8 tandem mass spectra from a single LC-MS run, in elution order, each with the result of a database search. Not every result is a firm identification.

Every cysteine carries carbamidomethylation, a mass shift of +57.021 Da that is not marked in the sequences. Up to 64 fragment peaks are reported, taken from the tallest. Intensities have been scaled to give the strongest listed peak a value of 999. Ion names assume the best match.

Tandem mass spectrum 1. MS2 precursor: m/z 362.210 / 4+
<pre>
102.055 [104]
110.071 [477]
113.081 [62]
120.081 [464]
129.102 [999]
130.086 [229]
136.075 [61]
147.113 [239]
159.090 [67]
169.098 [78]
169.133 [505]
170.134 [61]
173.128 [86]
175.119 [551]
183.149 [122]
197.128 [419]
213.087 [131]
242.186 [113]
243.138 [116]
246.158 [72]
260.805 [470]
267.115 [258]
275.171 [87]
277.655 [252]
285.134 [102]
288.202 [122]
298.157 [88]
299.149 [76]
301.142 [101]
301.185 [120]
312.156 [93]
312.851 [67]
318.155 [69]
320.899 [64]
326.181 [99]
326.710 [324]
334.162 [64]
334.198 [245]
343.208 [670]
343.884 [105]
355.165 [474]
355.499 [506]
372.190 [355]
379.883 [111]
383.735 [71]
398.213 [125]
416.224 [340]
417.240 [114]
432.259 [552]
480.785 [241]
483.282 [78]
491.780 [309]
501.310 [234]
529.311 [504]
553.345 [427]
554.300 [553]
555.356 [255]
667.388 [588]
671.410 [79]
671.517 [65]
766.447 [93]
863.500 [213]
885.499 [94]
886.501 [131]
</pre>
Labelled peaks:
| m/z | ion |
|---|---|
| 175.119 | y1 |
| 288.202 | y2 |
| 417.240 | y3 |
| 554.300 | y4 |
| 277.655 | y4^2 |
| 667.388 | y5 |
| 334.198 | y5^2 |
| 766.447 | y6 |
| 383.735 | y6^2 |
| 863.500 | y7 |
| 432.259 | y7^2 |
| 480.785 | y8^2 |
| 242.186 | b2 |
| 243.138 | b4^2 |
| 113.081 | b2-17^2 |
| 372.190 | int KQD |
| 102.055 | imm(E) |
| 110.071 | imm(H) |
Candidate peptides:
1. LKQDPPVIHELR via the M+1 peak [low, 55%]
2. LKQ[Deamidated]DPPVIHELR [very low, 30%]
Protein: DnaJ homolog subfamily B member 4 (DNAJB4, Q9UDY4)
Probably co-isolated: VPDVEIKGPK (3+, m/z 361.21): y1 147.113, b2 197.128, y3 301.185, b3 312.156, y6 671.410, y8 885.499

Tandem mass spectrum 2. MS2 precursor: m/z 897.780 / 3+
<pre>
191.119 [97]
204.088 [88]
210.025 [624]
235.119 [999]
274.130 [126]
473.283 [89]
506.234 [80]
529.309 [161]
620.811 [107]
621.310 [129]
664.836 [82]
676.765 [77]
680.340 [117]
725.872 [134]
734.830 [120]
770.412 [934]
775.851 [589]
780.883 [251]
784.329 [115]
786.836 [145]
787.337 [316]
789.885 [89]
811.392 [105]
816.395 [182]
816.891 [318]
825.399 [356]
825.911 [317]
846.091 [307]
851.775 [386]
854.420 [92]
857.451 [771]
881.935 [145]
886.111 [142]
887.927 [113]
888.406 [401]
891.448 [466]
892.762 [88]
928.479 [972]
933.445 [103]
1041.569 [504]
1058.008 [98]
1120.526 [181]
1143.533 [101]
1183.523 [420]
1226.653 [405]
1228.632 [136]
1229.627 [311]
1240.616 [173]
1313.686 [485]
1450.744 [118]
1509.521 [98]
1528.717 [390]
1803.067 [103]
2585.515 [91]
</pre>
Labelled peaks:
| m/z | ion |
|---|---|
| 529.309 | y5 |
| 770.412 | y8 |
| 857.451 | y9 |
| 928.479 | y10 |
| 1041.569 | y11 |
| 1226.653 | y13 |
| 1313.686 | y14 |
| 1450.744 | y15 |
| 725.872 | y15^2 |
| 1228.632 | y26^2 |
| 851.775 | y27^3 |
| 235.119 | b2 |
| 1240.616 | b13 |
| 620.811 | b13^2 |
| 789.885 | b16^2 |
| 825.399 | b17^2 |
| 881.935 | b18^2 |
| 274.130 | b3-18 |
| 680.340 | b14-18^2 |
| 780.883 | b16-18^2 |
| 816.395 | b17-18^2 |
| 816.891 | b17-17^2 |
| 891.448 | precursor-18^3 |
| 621.310 | b13^2 iso1 |
Candidate peptides:
1. HPGAHQGNLASGLHSNAIASPGSPSLGR via the M+1 peak [high, 90%]
Modifications: none | Bond coverage: 11 of 27 | Protein: Tensin-1 (TNS1, Q9HBL0)

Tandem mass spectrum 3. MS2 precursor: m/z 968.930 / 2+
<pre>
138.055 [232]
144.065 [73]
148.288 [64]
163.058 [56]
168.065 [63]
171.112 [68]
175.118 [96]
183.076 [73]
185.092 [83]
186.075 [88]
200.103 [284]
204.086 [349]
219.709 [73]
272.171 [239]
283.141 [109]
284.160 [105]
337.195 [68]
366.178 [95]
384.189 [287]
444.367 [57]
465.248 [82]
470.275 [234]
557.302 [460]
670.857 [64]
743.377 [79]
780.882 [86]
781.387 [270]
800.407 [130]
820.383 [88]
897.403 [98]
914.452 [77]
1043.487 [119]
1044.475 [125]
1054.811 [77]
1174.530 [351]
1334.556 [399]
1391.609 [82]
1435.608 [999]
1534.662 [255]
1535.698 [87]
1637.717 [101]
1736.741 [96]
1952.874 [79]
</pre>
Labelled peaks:
| m/z | ion |
|---|---|
| 175.118 | y1 |
| 272.171 | y2 |
| 470.275 | y4 |
| 557.302 | y5 |
| 743.377 | y6 |
| 800.407 | y7 |
| 914.452 | y8 |
| 1043.487 | y9 |
| 1174.530 | y10 |
| 1334.556 | y11 |
| 1435.608 | y12 |
| 1534.662 | y13 |
| 1736.741 | y15 |
| 200.103 | b2 |
| 183.076 | b2-17 |
| 283.141 | b3-18 |
| 384.189 | b4-18 |
| 185.092 | int SP |
Candidate peptides:
1. AQTTVTCMENGWSPTPR via the M+1 peak [high, 90%]
Modifications: only the fixed ones | Bond coverage: 13 of 16 | Protein: Complement factor H (CFH, P08603)

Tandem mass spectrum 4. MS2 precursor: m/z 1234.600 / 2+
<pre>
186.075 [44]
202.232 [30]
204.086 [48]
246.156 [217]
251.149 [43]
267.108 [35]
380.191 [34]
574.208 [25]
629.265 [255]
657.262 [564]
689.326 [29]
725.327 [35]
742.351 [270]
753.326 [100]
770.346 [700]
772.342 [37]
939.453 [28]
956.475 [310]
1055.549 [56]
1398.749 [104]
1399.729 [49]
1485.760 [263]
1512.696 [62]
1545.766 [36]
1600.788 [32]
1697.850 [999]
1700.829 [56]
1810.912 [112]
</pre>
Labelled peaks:
| m/z | ion |
|---|---|
| 246.156 | y2 |
| 689.326 | y7 |
| 956.475 | y10 |
| 1055.549 | y11 |
| 1398.749 | y14 |
| 1485.760 | y15 |
| 1600.788 | y16 |
| 1697.850 | y17 |
| 1810.912 | y18 |
| 657.262 | b5 |
| 770.346 | b6 |
| 742.351 | y8-18 |
| 939.453 | y10-17 |
| 753.326 | b6-17 |
| 629.265 | a5 |
| 251.149 | int HI |
| 267.108 | int EH |
| 380.191 | int EHI |
Candidate peptides:
1. FNEEHIPDSPFVVPVASPSGDAR via the M+1 peak [high, 90%]
Modifications: none | Bond coverage: 9 of 22 | Protein: Filamin-A (FLNA, P21333)

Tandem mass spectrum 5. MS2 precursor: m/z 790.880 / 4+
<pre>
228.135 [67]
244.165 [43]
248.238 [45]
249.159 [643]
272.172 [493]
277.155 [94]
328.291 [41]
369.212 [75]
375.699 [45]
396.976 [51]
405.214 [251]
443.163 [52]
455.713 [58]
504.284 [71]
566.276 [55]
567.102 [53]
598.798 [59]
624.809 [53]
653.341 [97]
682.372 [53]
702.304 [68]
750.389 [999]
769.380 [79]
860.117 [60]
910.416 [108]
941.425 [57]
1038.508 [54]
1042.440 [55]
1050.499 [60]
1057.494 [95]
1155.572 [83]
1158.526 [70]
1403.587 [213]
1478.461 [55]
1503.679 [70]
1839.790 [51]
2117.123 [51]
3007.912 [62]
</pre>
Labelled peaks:
| m/z | ion |
|---|---|
| 653.341 | y6 |
| 750.389 | y7 |
| 375.699 | y7^2 |
| 910.416 | y8 |
| 455.713 | y8^2 |
| 1057.494 | y9 |
| 1403.587 | y13 |
| 702.304 | y13^2 |
| 277.155 | b2 |
| 405.214 | b3 |
| 504.284 | b4 |
| 249.159 | a2 |
| 228.135 | int QV |
Candidate peptides:
1. YIQVVYLHNNN[Deamidated]ISVVGSSDFCPPGHNTK [very low, 30%]
2. YIQVVYLHN[Deamidated]NNISVVGSSDFCPPGHNTK [very low, 30%]
3. YIQVVYLHNN[Deamidated]NISVVGSSDFCPPGHNTK [very low, 25%]
4. YIQVVYLHNNNISVVGSSDFCPPGHNTK via the M+1 peak [very low, 5%]
Protein: Decorin (DCN, P07585)

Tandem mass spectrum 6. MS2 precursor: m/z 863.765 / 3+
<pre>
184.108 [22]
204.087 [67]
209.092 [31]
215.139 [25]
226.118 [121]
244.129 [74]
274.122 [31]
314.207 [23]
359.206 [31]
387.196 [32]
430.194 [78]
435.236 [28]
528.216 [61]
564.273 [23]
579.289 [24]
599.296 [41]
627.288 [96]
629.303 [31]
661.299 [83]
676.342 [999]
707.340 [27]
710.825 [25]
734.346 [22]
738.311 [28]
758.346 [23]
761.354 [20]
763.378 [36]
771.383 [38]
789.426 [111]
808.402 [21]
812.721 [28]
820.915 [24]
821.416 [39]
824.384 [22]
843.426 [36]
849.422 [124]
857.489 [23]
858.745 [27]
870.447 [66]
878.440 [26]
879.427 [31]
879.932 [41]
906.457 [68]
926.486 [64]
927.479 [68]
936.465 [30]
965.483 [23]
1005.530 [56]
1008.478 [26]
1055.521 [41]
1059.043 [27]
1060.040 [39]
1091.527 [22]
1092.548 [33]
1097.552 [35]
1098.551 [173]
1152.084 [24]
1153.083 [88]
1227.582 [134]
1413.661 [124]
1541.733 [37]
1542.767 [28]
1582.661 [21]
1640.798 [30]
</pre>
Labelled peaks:
| m/z | ion |
|---|---|
| 435.236 | y3 |
| 579.289 | y5 |
| 676.342 | y6 |
| 789.426 | y7 |
| 926.486 | y8 |
| 1055.521 | y9 |
| 1227.582 | y11 |
| 1413.661 | y12 |
| 707.340 | y12^2 |
| 1541.733 | y13 |
| 771.383 | y13^2 |
| 1640.798 | y14 |
| 820.915 | y14^2 |
| 870.447 | y15^2 |
| 1059.043 | y18^2 |
| 1152.084 | y20^2 |
| 215.139 | int TL |
| 314.207 | int TLV |
| 821.416 | y14^2 iso1 |
Candidate peptides:
1. [Carbamyl]-DKGEYTLVVKWGDEHIPGSPYR [very high, 99%]
Modifications: carbamylation on the N-terminus | Bond coverage: 13 of 21 | Protein: Filamin-A (FLNA, P21333)

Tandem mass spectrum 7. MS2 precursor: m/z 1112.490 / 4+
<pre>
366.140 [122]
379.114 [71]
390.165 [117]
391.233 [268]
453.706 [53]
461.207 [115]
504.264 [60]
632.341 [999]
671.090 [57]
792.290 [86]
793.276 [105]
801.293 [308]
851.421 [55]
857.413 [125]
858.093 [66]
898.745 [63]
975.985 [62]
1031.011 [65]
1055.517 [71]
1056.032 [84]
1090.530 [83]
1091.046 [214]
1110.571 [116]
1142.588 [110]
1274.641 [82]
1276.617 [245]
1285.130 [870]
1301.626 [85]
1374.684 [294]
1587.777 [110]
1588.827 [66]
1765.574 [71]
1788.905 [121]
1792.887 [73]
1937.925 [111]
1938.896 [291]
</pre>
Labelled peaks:
| m/z | ion |
|---|---|
| 391.233 | y3 |
| 632.341 | y6 |
| 1110.571 | y11 |
| 1374.684 | y13 |
| 1587.777 | y15 |
| 975.985 | y18^2 |
| 1090.530 | y21^2 |
| 1285.130 | y24^2 |
| 379.114 | b3 |
| 801.293 | b14^2 |
| 1276.617 | y24-17^2 |
| 792.290 | b14-18^2 |
| 390.165 | int PYE |
| 461.207 | int PYEA |
Candidate peptides:
1. MSCMDNKDGSCSVEYIPYEAGTYSLNVTYGGHQVPGSPFK via the M+1 peak [moderate, 65%]
2. MSCMDNKDGSCSVEYIPYEAGTYSLN[Deamidated]VTYGGHQVPGSPFK [very low, 20%]
Protein: Filamin-A (FLNA, P21333)

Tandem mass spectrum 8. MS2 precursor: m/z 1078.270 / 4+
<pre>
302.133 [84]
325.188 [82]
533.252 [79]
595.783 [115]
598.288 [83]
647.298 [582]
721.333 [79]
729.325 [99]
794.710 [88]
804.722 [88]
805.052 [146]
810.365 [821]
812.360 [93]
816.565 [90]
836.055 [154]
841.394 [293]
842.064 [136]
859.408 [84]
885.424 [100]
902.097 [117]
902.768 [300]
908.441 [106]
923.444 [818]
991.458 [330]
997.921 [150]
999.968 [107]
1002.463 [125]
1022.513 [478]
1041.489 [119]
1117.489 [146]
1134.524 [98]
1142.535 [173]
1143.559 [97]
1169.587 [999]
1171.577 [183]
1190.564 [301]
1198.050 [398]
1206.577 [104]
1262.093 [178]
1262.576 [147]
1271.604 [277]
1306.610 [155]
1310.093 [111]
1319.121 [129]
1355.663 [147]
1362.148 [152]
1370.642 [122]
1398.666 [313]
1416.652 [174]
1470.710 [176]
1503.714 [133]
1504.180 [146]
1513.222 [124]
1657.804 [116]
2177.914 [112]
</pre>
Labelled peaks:
| m/z | ion |
|---|---|
| 533.252 | y4 |
| 647.298 | y5 |
| 810.365 | y6 |
| 923.444 | y7 |
| 1022.513 | y8 |
| 1169.587 | y9 |
| 1355.663 | y11 |
| 1470.710 | y12 |
| 999.968 | b17^2 |
| 1142.535 | b20^2 |
| 1206.577 | b21^2 |
| 804.722 | b21^3 |
| 1370.642 | b24^2 |
| 325.188 | b3-18 |
| 991.458 | b17-17^2 |
| 1198.050 | b21-17^2 |
| 1262.093 | b22-17^2 |
| 1362.148 | b24-17^2 |
| 302.133 | int SVD |
| 805.052 | b21^3 iso1 |
Candidate peptides:
1. QTITFQECVHDDSRPALPSTQQLSVDSVFVLYNQEEK via the M+1 peak [very low, 35%]
2. QTITFQECVHDDSRPALPSTQQ[Deamidated]LSVDSVFVLYNQEEK [very low, 35%]
3. QTITFQECVHDDSRPALPSTQ[Deamidated]QLSVDSVFVLYNQEEK [very low, 15%]
Protein: Nidogen-1 (NID1, P14543)

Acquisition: This one is from Homo sapiens. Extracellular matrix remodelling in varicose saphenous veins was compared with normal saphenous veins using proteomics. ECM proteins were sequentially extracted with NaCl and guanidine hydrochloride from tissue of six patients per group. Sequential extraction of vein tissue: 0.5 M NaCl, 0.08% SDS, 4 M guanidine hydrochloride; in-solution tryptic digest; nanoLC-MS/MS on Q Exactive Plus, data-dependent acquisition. Experimental condition: material: saphenous vein tissue; clinical group: normal saphenous vein; extract: 4 M guanidine hydrochloride extract. Proteins were digested with trypsin. The fragments were produced by HCD.